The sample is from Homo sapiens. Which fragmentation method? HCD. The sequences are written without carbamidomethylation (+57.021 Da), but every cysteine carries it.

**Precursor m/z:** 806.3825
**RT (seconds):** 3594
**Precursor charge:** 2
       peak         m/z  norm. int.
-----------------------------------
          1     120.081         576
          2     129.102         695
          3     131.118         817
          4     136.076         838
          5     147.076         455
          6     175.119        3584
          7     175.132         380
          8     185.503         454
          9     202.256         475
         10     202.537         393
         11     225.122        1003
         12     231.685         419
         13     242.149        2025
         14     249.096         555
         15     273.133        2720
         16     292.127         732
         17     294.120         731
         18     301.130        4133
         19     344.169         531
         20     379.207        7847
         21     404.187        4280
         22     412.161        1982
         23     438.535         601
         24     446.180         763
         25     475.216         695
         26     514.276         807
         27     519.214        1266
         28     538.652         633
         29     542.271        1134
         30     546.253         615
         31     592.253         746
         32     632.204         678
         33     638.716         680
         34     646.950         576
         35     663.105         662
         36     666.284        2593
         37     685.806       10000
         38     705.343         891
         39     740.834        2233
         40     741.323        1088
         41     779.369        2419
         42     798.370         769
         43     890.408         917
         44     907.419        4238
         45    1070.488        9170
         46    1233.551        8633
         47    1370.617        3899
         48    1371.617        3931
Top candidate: IQHYYQLFDNDR
Confidence in the match: 0.99
Modifications: none
Formula: C73H102N20O22
Monoisotopic mass: 1610.7478 Da
Error: +1.7 ppm
Explained intensity: 85%
From protein: Nuclear transport factor 2 (NUTF2, P61970)
Protein positions: 15-26
Protein's organism: Homo sapiens
Observed mass: 1610.750 Da
Order not fixed by the main ion series: I1-Q2, N10-D11
Peak annotations: 175.119: y1, 404.187: y3, 519.214: y4, 666.284: y5, 779.369: y6, 907.419: y7, 1070.488: y8, 1233.551: y9, 1370.617: y10, 685.806: y10(2+), 242.149: b2, 379.207: b3, 542.271: b4, 705.343: b5, 890.408: y7-NH3, 740.834: y11-H2O(2+), 741.323: y11-NH3(2+), 225.122: b2-NH3, 514.276: a4, 273.133: internal-HY-CO, 292.127: internal-YQ, 301.130: internal-HY, 592.253: internal-QHYY, 120.081: immonium F, 136.076: immonium Y, 1371.617: y10 isotope